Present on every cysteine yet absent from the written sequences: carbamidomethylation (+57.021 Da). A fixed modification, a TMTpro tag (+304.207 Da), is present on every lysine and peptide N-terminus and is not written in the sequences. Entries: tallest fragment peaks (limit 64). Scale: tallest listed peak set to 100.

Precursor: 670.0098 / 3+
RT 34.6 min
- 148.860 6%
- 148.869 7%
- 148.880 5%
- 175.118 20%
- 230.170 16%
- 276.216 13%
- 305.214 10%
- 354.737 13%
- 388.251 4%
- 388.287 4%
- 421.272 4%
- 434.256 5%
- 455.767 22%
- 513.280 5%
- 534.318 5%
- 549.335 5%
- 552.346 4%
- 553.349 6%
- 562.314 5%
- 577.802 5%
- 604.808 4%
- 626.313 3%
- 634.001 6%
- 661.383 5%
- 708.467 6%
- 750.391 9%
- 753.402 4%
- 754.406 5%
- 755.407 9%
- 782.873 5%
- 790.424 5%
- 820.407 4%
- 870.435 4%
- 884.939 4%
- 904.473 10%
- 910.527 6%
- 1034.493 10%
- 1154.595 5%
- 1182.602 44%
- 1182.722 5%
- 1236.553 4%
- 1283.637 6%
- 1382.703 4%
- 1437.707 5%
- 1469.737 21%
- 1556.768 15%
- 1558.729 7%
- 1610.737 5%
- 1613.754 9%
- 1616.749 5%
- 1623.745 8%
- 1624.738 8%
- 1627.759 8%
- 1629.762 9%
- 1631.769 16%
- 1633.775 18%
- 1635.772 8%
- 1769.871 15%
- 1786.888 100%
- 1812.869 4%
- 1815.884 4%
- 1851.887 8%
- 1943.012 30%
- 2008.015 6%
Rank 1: M[Oxidation]SSVEEDSDTKR
P(correct): 99%
Modifications: oxidation on M1; Matched intensity: 28%; Bonds covered: 9 of 11; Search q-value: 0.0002; Protein match: Scaffold attachment factor B1 (Safb, D3YXK2); Protein positions: 404-415; Species: Mus musculus; Order not shown by the fragments: S8-D9, T10-K11
Peak assignments: 175.118 y_1; 708.467 y_3; 354.737 y_3^2+; 910.527 y_5; 455.767 y_5^2+; 513.280 y_6^2+; 1154.595 y_7; 577.802 y_7^2+; 1283.637 y_8; 1382.703 y_9; 1469.737 y_10; 1556.768 y_11; 626.313 b_3; 562.314 b_3-CH4SO; 661.383 b_4-CH4SO; 790.424 b_5-CH4SO; 1034.493 b_7-CH4SO; 1236.553 b_9-CH4SO; 1815.884 b_11-H2O; 2008.015 precursor; 305.214 tag ion

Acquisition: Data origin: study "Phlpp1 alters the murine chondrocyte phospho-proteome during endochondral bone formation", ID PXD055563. The biological source of the sample is Mus musculus. Sample details: material: chondrocytes; extract: total protein (unenriched); fraction: 03. Cleavage enzyme: trypsin. MS/MS acquired on Orbitrap Fusion Lumos.